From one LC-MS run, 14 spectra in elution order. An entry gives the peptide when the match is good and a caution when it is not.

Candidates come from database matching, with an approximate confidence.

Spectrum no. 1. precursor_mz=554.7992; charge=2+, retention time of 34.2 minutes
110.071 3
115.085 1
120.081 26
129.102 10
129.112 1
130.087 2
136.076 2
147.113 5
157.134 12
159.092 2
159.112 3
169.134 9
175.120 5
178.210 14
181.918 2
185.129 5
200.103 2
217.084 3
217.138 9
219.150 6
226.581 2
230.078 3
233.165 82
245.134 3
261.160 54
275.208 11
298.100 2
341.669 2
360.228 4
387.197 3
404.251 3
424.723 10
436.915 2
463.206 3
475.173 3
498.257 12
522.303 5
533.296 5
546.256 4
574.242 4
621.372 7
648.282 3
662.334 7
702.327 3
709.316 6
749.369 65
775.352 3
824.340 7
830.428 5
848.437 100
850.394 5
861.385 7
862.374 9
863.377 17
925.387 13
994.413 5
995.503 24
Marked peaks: 147.113 -> y1 +K, 275.208 -> y2 +K, 404.251 -> y3 +E, 533.296 -> y4 +E, 662.334 -> y5 +E, 749.369 -> y6 +S, 848.437 -> y7 +V, 424.723 -> y7^2, 995.503 -> y8 +F, 498.257 -> y8^2, 261.160 -> b2 +LF, 360.228 -> b3 +V, 129.102 -> y1-H2O, 130.087 -> y1-NH3, 830.428 -> y7-H2O, 233.165 -> a2, 217.084 -> int(SE), 120.081 -> immonium F
Top hit: LFVSEEEKK
P(correct): 99%
Observed mass: 1107.584 Da
Peptide ends: one end was not made by the enzyme

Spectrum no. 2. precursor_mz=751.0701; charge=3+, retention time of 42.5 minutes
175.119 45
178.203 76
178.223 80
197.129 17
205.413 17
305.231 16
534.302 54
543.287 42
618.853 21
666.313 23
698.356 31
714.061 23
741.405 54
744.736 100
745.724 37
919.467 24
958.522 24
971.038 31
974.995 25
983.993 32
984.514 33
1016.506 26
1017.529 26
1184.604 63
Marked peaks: 175.119 -> y1 +R, 919.467 -> y9, 1016.506 -> y10 +P, 1184.604 -> y12 +PA, 983.993 -> y19^2, 543.287 -> b4, 534.302 -> b9^2, 974.995 -> y19-H2O^2
Top hit: KREEAPSLRPAPP[Oxidation]PISGGGYR
P(correct): 15%
Next best: KREEAPSLRPAPPP[Oxidation]ISGGGYR (confidence 15%)
Observed mass: 2250.188 Da

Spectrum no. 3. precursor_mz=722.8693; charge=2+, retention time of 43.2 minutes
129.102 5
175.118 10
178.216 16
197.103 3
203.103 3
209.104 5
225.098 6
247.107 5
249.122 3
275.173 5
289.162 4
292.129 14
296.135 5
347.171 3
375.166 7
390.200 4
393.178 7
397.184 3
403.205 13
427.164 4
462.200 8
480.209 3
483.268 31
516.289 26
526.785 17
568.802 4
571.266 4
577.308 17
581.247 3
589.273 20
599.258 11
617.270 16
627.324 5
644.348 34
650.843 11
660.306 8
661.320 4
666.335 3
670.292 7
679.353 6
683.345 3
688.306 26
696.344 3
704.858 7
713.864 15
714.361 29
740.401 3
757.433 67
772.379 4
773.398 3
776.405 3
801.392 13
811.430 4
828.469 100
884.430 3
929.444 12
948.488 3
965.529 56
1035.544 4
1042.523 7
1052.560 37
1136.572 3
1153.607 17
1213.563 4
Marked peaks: 175.118 -> y1 +R, 289.162 -> y2 +N, 403.205 -> y3 +N, 516.289 -> y4 +L, 644.348 -> y5 +Q, 757.433 -> y6 +L, 828.469 -> y7 +A, 965.529 -> y8 +H, 483.268 -> y8^2, 1052.560 -> y9 +S, 526.785 -> y9^2, 1153.607 -> y10 +T, 577.308 -> y10^2, 650.843 -> y11^2 +F, 679.353 -> y12^2 +G, 292.129 -> b3 +SGF, 393.178 -> b4 +T, 480.209 -> b5 +S, 617.270 -> b6 +H, 688.306 -> b7 +A, 801.392 -> b8 +L, 929.444 -> b9 +Q, 1042.523 -> b10 +L, 627.324 -> y5-NH3, 740.401 -> y6-NH3, 1136.572 -> y10-NH3, 375.166 -> b4-H2O, 462.200 -> b5-H2O, 599.258 -> b6-H2O, 670.292 -> b7-H2O, 589.273 -> a6, 660.306 -> a7, 773.398 -> a8, 713.864 -> precursor-H2O^2, 714.361 -> precursor-NH3^2, 197.103 -> int(SH-CO), 209.104 -> int(HA), 225.098 -> int(SH), 249.122 -> int(FT), 296.135 -> int(SHA), 397.184 -> int(TSHA)
Top hit: SGFTSHALQLNNR
P(correct): 75%
Observed mass: 1443.724 Da

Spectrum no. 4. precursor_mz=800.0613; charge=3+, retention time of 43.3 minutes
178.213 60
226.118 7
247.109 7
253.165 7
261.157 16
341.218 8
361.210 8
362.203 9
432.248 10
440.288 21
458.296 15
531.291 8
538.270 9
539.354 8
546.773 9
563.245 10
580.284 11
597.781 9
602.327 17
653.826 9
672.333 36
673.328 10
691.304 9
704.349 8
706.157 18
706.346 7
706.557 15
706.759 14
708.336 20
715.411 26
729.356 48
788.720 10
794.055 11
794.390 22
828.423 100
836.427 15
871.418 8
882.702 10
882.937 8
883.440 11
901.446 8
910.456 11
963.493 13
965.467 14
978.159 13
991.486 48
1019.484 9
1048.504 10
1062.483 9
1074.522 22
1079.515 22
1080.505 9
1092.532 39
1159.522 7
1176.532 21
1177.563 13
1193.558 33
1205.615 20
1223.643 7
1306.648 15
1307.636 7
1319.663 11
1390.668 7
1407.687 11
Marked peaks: 261.157 -> y2 +NK, 362.203 -> y3 +T, 708.336 -> y5 +QW[Dioxidation], 836.427 -> y6 +K, 965.467 -> y7 +E, 1079.515 -> y8 +N, 1193.558 -> y9 +N, 1306.648 -> y10 +L, 653.826 -> y10^2, 1407.687 -> y11 +T, 704.349 -> y11^2, 672.333 -> b6, 729.356 -> b7 +G, 828.423 -> b8 +V, 991.486 -> b9 +Y, 1092.532 -> b10 +T, 546.773 -> b10^2, 1205.615 -> b11 +L, 1319.663 -> b12 +N, 563.245 -> y4-NH3, 691.304 -> y5-NH3, 1062.483 -> y8-NH3, 1176.532 -> y9-NH3, 1390.668 -> y11-NH3, 253.165 -> b2-NH3, 1074.522 -> b10-H2O, 901.446 -> b16-NH3^2, 963.493 -> a9, 794.055 -> precursor-H2O^3, 794.390 -> precursor-NH3^3
Top hit: LRTEGDGVYTLNNEKQW[Dioxidation]TNK
P(correct): 90%
Observed mass: 2397.162 Da

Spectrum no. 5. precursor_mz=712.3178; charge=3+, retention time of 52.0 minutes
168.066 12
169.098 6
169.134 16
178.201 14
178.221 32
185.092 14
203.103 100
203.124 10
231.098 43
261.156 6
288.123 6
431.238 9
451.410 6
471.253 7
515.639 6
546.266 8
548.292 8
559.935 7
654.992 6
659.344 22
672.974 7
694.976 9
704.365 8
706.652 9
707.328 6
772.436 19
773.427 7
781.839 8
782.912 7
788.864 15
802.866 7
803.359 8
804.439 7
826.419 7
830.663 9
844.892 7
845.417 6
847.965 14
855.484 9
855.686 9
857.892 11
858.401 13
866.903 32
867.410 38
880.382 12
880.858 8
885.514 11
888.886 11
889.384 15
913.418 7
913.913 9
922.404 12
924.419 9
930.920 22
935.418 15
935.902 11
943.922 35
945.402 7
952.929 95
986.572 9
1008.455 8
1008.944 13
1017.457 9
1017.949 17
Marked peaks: 261.156 -> y2 +NK, 548.292 -> y4 +WT, 804.439 -> y6 +KQ, 707.328 -> y11^2, 788.864 -> y12^2 +Y, 866.903 -> y14^2 +GV, 924.419 -> y15^2 +D, 952.929 -> y16^2 +G, 1017.457 -> y17^2 +E, 231.098 -> b2 +TE, 288.123 -> b3 +G, 857.892 -> y14-H2O^2, 858.401 -> y14-NH3^2, 943.922 -> y16-H2O^2, 1008.455 -> y17-H2O^2, 1008.944 -> y17-NH3^2, 203.103 -> a2, 706.652 -> precursor-NH3^3, 867.410 -> y14^2+i
Top hit: TEGDGVYTLNNEKQWTNK, carrying a calcium ion in place of two protons (+37.947 Da) at an undetermined site
P(correct): 90%
Observed mass: 2133.932 Da

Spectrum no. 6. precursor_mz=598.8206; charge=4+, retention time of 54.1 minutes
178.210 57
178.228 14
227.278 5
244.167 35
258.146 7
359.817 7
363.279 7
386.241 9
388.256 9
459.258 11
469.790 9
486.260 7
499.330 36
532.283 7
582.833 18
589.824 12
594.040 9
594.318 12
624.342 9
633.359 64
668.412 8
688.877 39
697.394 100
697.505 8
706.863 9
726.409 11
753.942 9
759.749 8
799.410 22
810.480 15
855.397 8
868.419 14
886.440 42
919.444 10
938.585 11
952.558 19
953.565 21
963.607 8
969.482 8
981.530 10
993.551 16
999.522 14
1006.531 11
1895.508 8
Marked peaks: 388.256 -> y3 +QLK, 582.833 -> y10^2, 633.359 -> y11^2 +T, 697.394 -> y12^2 +Q, 753.942 -> y13^2 +L, 799.410 -> b7, 886.440 -> b8 +S, 999.522 -> b9 +L, 486.260 -> y4-NH3, 624.342 -> y11-H2O^2, 688.877 -> y12-NH3^2, 868.419 -> b8-H2O, 981.530 -> b9-H2O, 594.318 -> precursor-H2O^4
Top hit: VLREN[Deamidated]ADSLQTSLRPHADQLK
P(correct): 80%
Observed mass: 2391.253 Da

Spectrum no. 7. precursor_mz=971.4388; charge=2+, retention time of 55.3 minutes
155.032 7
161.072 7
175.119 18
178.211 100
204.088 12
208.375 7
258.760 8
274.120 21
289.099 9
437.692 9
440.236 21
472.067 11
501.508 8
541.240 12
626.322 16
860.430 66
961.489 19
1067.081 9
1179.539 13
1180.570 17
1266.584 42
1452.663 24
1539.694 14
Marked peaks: 175.119 -> y1 +R, 440.236 -> y3 +HQ, 626.322 -> y4 +W, 860.430 -> y6 +PH, 961.489 -> y7 +T, 1179.539 -> y9 +SM, 1266.584 -> y10 +S, 1452.663 -> y11 +W, 1539.694 -> y12 +S, 274.120 -> b2 +IC[Carbamidomethyl], 289.099 -> int(C[Carbamidomethyl]Q)
Top hit: IC[Carbamidomethyl]QSWSSMTPHWHQR isolated at M+1
P(correct): 99%
Observed mass: 1940.863 Da (M+1 peak)

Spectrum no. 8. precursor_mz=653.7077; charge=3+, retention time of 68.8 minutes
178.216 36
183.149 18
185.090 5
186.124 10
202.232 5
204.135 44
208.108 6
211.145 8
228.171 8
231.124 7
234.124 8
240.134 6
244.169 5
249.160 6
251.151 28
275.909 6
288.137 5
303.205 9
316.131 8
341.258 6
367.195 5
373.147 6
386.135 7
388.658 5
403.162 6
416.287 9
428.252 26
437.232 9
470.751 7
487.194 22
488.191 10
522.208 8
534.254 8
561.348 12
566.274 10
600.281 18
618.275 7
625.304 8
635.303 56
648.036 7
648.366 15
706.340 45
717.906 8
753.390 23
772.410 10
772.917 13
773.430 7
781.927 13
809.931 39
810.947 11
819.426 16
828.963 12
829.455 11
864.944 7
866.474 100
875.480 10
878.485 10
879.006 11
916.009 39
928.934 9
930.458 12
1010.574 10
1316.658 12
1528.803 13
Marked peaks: 204.135 -> y2 +GK, 303.205 -> y3 +V, 416.287 -> y4 +L, 1010.574 -> y9, 753.390 -> y14^2, 809.931 -> y15^2 +L, 866.474 -> y16^2 +L, 916.009 -> y17^2 +V, 228.171 -> b2 +KV, 341.258 -> b3 +L, 772.410 -> b14^2, 828.963 -> b15^2 +L, 878.485 -> b16^2 +V, 186.124 -> y2-H2O, 211.145 -> b2-NH3, 648.036 -> precursor-NH3^3, 367.195 -> int(LD[Dehydrated]GV), 648.366 -> precursor-NH3^3+i, 772.917 -> b14^2+i
Top hit: KVLLD[Dehydrated]GVQNPRPEDLVGK
P(correct): 30%
Next best: KVLLDGVQNPRPED[Dehydrated]LVGK (confidence 5%)
Observed mass: 1958.101 Da

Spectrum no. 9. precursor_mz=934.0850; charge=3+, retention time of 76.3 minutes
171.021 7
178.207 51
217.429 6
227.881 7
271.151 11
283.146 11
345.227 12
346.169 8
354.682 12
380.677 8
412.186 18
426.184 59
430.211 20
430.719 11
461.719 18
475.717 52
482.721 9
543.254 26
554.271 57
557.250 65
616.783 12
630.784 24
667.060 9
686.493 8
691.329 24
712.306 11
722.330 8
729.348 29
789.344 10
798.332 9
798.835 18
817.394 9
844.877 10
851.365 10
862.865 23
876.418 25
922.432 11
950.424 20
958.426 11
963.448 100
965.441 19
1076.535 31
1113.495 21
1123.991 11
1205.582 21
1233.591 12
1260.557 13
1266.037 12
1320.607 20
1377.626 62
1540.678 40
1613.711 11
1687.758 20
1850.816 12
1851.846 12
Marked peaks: 345.227 -> y3 +GIR, 729.348 -> y6 +SC[Carbamidomethyl]H, 876.418 -> y7 +F, 963.448 -> y8 +S, 1076.535 -> y9 +I, 1205.582 -> y10 +E, 1320.607 -> y11 +D, 1377.626 -> y12 +G, 1540.678 -> y13 +Y, 1687.758 -> y14 +F, 1850.816 -> y15 +Y, 1123.991 -> y18^2 +HC[Carbamidomethyl]V, 271.151 -> b2 +NR, 554.271 -> b5 +PAN[Deamidated], 691.329 -> b6 +H, 346.169 -> b6^2, 851.365 -> b7 +C[Carbamidomethyl], 426.184 -> b7^2, 950.424 -> b8 +V, 475.717 -> b8^2, 1113.495 -> b9 +Y, 557.250 -> b9^2, 1260.557 -> b10 +F, 630.784 -> b10^2, 712.306 -> b11^2 +Y, 798.332 -> b13^2 +GD, 862.865 -> b14^2 +E, 789.344 -> b13-H2O^2, 922.432 -> a8
Top hit: NRPAN[Deamidated]HC[Carbamidomethyl]VYFYGDEISFSC[Carbamidomethyl]HGIR
P(correct): 95%
Observed mass: 2799.233 Da

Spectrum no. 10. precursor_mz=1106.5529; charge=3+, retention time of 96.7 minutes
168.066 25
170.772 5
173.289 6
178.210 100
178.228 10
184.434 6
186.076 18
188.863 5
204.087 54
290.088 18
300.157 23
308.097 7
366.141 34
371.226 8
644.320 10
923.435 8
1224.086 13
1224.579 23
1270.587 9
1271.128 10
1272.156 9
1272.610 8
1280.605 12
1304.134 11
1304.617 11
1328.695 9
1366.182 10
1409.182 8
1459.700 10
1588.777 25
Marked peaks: 923.435 -> y9, 1224.086 -> y23^2, 1280.605 -> y24^2 +I, 1409.182 -> y27^2 +SGL, 1459.700 -> y28^2 +T, 300.157 -> b3 +IAD, 644.320 -> b7, 1224.579 -> y23^2+i
Top hit: IADVTSGLIGGEDGRVYVYNGKETTLGDMTGK isolated at M+1
P(correct): 60%
Observed mass: 3316.637 Da (M+1 peak)

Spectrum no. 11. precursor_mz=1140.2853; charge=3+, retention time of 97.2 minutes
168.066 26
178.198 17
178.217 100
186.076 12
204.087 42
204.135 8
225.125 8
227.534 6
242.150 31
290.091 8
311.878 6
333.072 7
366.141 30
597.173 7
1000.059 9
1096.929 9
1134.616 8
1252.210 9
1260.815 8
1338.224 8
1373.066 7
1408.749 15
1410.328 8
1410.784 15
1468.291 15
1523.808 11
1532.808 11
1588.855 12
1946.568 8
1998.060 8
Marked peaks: 204.135 -> y2 +GK, 1408.749 -> y13, 1523.808 -> y14 +D, 1252.210 -> y23^2, 1338.224 -> y25^2 +GD, 1588.855 -> y30^2, 242.150 -> b2 +IQ, 225.125 -> b2-NH3
Top hit: IQIEDGSGDAVLSRKVLLDGVQNPRPEDLVGK isolated at M+1
P(correct): 60%
Observed mass: 3417.834 Da (M+1 peak)

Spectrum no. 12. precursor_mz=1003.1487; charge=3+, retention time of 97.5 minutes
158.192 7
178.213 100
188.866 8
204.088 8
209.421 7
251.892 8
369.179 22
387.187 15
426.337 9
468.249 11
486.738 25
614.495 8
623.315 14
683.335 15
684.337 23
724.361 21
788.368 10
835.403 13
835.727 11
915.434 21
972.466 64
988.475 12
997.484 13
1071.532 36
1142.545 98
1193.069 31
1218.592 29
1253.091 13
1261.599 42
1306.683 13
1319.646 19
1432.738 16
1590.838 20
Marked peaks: 915.434 -> y8, 972.466 -> y9 +G, 486.738 -> y9^2, 1071.532 -> y10 +V, 1218.592 -> y11 +F, 1319.646 -> y12 +T, 1432.738 -> y13 +L, 1142.545 -> y21^2, 1193.069 -> y22^2 +T, 1261.599 -> y23^2 +H, 387.187 -> b4, 623.315 -> b6 +VH, 724.361 -> b7 +T, 788.368 -> b15^2, 1253.091 -> y23-NH3^2, 369.179 -> b4-H2O, 468.249 -> b5-H2O, 997.484 -> precursor-NH3^3
Top hit: AVDTVHTPEAAANFELTFVGPQHAGSYR, carrying a sodium ion in place of a proton (+21.982 Da) at an undetermined site
P(correct): 40%
Observed mass: 3006.424 Da

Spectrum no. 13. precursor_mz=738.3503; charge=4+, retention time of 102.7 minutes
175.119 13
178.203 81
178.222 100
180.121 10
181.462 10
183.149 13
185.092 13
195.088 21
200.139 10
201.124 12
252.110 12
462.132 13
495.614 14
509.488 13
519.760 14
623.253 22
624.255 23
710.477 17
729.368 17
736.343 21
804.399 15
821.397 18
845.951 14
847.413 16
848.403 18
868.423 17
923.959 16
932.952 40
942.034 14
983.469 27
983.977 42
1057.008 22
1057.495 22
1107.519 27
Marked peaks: 175.119 -> y1 +R, 868.423 -> y14^2, 932.952 -> y15^2 +E, 983.469 -> y16^2 +T, 1057.008 -> y17^2 +F, 1107.519 -> y18^2 +T, 195.088 -> b2 +GH, 252.110 -> b3 +G, 623.253 -> b7, 736.343 -> b8 +L, 624.255 -> b7+i, 983.977 -> y16^2+i
Top hit: GHGAANDLTFTEEVDMKEMEKALQER isolated at M+1
P(correct): 90%
Observed mass: 2949.372 Da (M+1 peak)

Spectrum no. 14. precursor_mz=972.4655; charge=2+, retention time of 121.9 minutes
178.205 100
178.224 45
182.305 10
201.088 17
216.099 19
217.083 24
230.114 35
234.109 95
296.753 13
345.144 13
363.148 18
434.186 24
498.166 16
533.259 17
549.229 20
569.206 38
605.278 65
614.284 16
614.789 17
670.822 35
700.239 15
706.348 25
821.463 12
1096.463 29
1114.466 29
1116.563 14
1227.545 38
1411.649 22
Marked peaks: 234.109 -> y2 +SQ, 363.148 -> y3 +E, 434.186 -> y4 +A, 533.259 -> y5 +V, 498.166 -> b5, 569.206 -> b6 +A, 700.239 -> b7 +M, 1114.466 -> b11, 1227.545 -> b12 +L, 614.284 -> b12^2, 670.822 -> b13^2 +L, 1411.649 -> b14 +A, 706.348 -> b14^2, 216.099 -> y2-H2O, 217.083 -> y2-NH3, 345.144 -> y3-H2O, 1096.463 -> b11-H2O, 549.229 -> b11-NH3^2, 605.278 -> b12-H2O^2, 201.088 -> int(EA), 230.114 -> int(QT), 614.789 -> b12^2+i
Top hit: C[Pyro-carbamidomethyl]AGPEAMKGQTLLAVAESQ
P(correct): 70%
Observed mass: 1942.916 Da

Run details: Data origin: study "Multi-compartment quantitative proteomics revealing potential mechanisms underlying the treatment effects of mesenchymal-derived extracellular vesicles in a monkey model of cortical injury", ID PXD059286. The material is from Macaca mulatta. Aged female rhesus monkeys received a cortical injury to the hand area of primary motor cortex and were given intravenous vehicle (PBS) or mesenchymal stromal cell-derived extracellular vesicles; brain tissue, CSF and plasma proteomes were profiled over time. These runs are depleted plasma collected 14 days after injury, before the second infusion, from six monkeys. Sample details: material: depleted plasma; health: cortical injury of primary motor cortex; time: 14 days after injury (before second infusion). Peptides were produced with trypsin as the protease. Fragment spectra were generated by HCD and measured on Orbitrap Fusion Lumos.